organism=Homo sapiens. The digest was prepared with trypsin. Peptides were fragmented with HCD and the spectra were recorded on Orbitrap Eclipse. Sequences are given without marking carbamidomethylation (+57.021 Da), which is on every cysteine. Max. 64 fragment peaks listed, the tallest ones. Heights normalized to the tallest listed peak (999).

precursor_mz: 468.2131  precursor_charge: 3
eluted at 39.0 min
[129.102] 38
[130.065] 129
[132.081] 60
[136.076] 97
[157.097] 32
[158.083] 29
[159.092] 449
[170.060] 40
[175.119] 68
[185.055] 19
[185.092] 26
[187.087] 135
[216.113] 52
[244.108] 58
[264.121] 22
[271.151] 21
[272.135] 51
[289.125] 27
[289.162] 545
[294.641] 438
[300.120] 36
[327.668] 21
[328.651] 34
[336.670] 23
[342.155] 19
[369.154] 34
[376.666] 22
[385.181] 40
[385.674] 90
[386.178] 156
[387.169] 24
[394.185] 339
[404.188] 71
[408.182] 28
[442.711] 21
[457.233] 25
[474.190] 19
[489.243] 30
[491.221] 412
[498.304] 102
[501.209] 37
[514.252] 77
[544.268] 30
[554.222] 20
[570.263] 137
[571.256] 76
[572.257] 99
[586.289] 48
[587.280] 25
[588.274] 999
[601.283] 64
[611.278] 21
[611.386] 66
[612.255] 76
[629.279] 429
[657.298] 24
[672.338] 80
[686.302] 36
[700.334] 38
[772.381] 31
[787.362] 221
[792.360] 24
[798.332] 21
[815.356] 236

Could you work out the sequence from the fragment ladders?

Neutral precursor mass: 1401.617 Da, from m/z 468.2131 at charge 3+.

y series, read from the C-terminus, beginning at water plus a proton (19.018):
y1 175.119: +156.101 = R
y2 289.162: +114.043 = N
y3 404.188: +115.026 = D
y4 491.221: +87.033 = S
y5 588.274: +97.053 = P
Last y ion to MH+: 814.35 = a gap, left open

b ions: N-terminus first, starting mass one proton (1.007):
b 386.178: +385.171 = a gap, left open
b 572.257: +186.079 = W
b 629.279: +57.022 = G
b 815.356: +186.077 = W

From these steps alone: <385.171>WGWPSDNR.

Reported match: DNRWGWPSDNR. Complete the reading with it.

385.171 Da is DNR, whose residues add up to 385.171.
Its calculated mass is 1401.617 Da, and the precursor gives 1401.617.

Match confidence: near certain, 99%
Labelled peaks: y1 = 175.119, y2 = 289.162, y3 = 404.188, y4 = 491.221, y5 = 588.274, y5++ = 294.641, y9++ = 587.280, b3 = 386.178, b4 = 572.257, b5 = 629.279, b6 = 815.356, b6++ = 408.182, y2-H2O = 271.151, y2-NH3 = 272.135, y4-NH3 = 474.190, y5-H2O = 570.263, b3-NH3 = 369.154, b5-NH3 = 612.255, b6-NH3 = 798.332, a5 = 601.283, a6 = 787.362, int. PS-CO = 157.097, int. PS = 185.092, int. WG-CO = 216.113, int. WG = 244.108, int. PSD = 300.120, int. NRW = 457.233, int. NRWG = 514.252, int. RWGW = 586.289, imm(W) = 159.092